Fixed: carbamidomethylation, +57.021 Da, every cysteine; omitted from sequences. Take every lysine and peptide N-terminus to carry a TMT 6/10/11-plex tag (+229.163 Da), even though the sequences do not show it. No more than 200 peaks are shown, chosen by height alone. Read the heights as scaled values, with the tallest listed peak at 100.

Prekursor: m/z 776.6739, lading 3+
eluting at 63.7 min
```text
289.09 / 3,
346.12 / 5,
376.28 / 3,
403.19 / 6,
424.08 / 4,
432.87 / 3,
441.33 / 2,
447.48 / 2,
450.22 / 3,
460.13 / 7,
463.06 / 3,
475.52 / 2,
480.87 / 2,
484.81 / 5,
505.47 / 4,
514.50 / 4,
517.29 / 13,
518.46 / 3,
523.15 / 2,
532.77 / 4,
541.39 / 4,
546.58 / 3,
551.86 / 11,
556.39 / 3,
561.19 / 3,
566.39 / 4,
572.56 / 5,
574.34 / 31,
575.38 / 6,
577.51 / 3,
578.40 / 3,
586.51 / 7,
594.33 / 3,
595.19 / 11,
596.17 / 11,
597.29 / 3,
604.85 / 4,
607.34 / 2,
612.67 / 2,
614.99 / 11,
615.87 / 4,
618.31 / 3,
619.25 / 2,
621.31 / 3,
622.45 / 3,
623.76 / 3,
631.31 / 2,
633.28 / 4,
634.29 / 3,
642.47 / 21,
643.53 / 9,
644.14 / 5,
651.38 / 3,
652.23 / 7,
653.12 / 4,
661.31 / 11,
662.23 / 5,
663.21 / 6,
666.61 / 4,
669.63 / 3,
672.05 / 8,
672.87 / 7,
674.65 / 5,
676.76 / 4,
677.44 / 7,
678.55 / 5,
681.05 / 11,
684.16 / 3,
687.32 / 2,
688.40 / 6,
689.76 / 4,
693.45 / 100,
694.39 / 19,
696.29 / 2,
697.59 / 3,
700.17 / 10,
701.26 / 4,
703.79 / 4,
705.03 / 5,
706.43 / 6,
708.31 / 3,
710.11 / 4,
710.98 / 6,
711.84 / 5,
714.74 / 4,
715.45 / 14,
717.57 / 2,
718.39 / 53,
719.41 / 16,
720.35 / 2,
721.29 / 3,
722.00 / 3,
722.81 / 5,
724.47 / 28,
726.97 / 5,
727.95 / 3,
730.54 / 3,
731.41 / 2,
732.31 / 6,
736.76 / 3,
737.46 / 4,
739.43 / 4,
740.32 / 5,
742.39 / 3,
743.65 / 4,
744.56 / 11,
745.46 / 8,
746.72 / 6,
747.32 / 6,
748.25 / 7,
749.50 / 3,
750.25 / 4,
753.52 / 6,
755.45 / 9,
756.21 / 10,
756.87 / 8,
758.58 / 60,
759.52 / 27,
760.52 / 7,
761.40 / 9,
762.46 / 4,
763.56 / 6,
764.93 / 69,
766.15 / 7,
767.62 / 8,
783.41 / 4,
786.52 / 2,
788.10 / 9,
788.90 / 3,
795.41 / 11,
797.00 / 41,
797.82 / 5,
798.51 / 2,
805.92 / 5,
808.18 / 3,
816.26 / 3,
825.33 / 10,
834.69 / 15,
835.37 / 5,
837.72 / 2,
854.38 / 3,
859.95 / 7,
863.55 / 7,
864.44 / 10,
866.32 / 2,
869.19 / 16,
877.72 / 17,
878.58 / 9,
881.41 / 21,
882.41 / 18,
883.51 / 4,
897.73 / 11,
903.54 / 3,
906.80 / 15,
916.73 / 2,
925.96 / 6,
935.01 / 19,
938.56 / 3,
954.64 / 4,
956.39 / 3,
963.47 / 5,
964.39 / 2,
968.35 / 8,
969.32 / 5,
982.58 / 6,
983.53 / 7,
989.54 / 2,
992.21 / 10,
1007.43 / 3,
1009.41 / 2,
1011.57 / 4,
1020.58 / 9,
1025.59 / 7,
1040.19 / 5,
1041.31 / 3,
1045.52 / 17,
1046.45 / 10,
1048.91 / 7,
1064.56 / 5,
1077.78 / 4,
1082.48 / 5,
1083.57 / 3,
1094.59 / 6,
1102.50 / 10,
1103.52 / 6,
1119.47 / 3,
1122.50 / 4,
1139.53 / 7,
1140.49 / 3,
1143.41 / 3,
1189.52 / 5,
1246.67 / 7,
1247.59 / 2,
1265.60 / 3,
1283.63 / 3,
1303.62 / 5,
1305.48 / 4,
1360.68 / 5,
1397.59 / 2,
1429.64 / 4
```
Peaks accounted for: y(19)-H2O^2+ = 758.58, y(10) = 718.39, b(16)-H2O^2+ = 797.00, y(8) = 574.34, b(15)^2+ = 724.47, y(11) = 881.41, y(17)^2+ = 642.47, b(20)^2+ = 935.01, b(9) = 1045.52, y(10) isotope = 719.41, b(19)^2+ = 906.80, b(17)^2+ = 834.69, b(15)-H2O^2+ or y(18)-NH3^2+ = 715.45, y(7) = 517.29, b(7) = 795.41, b(14)^2+ = 681.05, y(9) = 661.31, b(10)^2+ = 551.86, b(8)-H2O or y(11)-NH3 = 864.44, b(22)^2+ = 992.21, b(9) isotope = 1046.45, b(10) = 1102.50, b(23)^2+ = 1020.58, y(19)^2+ = 767.62, b(14)-H2O^2+ = 672.05, b(12) = 1246.67, y(15) = 1139.53, b(10) isotope = 1103.52, y(8) isotope = 575.38, b(13) = 1303.62, y(14) = 1082.48, b(14) = 1360.68, y(9) isotope = 662.23, b(11) = 1189.52, y(14) isotope = 1083.57, y(17) = 1283.63, y(15) isotope = 1140.49, b(5) = 651.38, b(4) = 594.33, y(7) isotope = 518.46, b(12) isotope = 1247.59
First choice: GYGSGGSSYGSGGGSYGSGGGGGGGR (0.99)
Formula: C91[13C]4H139N30[15N]O38 | Monoisotopic mass: 2327.0002 Da | Intensity explained: 36% | Cleavages seen: 17 of 25 | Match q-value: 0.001 | Species: Homo sapiens | Cleavage: one end was not made by the enzyme | Stretches of unproven order: G1-S4, G6-S7, S8-Y9, G24-R26

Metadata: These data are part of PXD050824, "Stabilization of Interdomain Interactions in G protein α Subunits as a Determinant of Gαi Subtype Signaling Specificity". The sample was sourced from Homo sapiens. Proximity-labeling proteomics compared the interaction partners of the closely related G protein subunits Gαi1 and Gαi2 to explain why Gαi1 engages targets such as PDZ-RhoGEF more strongly. Labeled proteins were digested on bead, multiplexed with TMT 11-plex and fractionated, so each run mixes all conditions. Protease for the digest: trypsin. Fragmentation was carried out by CID, with Orbitrap Fusion as the instrument. Fragments were measured at unit resolution, so match them within 0.5 m/z.